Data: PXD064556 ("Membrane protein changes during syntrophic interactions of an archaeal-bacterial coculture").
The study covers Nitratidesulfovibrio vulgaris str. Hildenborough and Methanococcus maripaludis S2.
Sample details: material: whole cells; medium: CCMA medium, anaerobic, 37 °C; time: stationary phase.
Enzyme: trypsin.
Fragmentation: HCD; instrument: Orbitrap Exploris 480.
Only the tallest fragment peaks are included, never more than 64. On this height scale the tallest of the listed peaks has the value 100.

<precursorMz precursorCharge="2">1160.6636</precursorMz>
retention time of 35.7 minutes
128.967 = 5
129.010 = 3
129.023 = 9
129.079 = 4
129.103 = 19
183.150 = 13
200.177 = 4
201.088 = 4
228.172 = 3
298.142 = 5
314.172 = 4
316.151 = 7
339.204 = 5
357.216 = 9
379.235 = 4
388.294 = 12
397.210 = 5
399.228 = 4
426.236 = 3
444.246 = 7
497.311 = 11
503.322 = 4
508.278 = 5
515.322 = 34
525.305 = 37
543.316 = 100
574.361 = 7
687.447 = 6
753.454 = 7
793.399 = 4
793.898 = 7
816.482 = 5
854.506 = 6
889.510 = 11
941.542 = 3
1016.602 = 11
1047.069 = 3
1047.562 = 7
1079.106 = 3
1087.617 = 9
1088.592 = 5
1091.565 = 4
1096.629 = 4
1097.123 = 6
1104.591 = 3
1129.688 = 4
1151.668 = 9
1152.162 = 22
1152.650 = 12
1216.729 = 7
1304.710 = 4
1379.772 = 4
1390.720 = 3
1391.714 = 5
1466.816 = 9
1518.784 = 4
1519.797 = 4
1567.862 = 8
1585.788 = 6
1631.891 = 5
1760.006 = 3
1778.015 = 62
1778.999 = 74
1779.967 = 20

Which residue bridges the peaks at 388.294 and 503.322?
The two peaks differ by 115.028; this matches aspartate (D), residue mass 115.027.

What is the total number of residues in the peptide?
The peptide has 21 residues.

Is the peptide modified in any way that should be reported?
No, none.

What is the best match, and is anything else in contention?
KVESVPLTSYSISLEIADKLK
Reliability: 99%

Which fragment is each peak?
129.103	y1-H2O
200.177	a2
228.172	b2
298.142	internal-VES-H2O
314.172	internal-EIA
316.151	internal-VES
339.204	b3-H2O
357.216	b3
388.294	y3
399.228	internal-PLTS
426.236	b4-H2O
444.246	b4
503.322	y4
515.322	a5
525.305	b5-H2O
543.316	b5
574.361	y5
687.447	y6
753.454	b7
816.482	y7
854.506	b8
889.510	y16++
941.542	b9
1016.602	y9
1047.069	y19++
1047.562	y19++ iso1
1079.106	b20-NH3++
1087.617	b20++
1096.629	y20++
1097.123	y20++ iso1
1104.591	b10
1129.688	y10
1151.668	prec-H2O++
1152.162	prec-NH3++
1216.729	y11
1304.710	b12
1379.772	y12
1391.714	b13
1466.816	y13
1567.862	y14
1760.006	y16-H2O
1778.015	y16

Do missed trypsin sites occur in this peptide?
The sequence shows 2: after K1 and K19.

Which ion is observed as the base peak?
The peak at m/z 543.316 is b5: the first 5 residues (KVESV), charge 1+.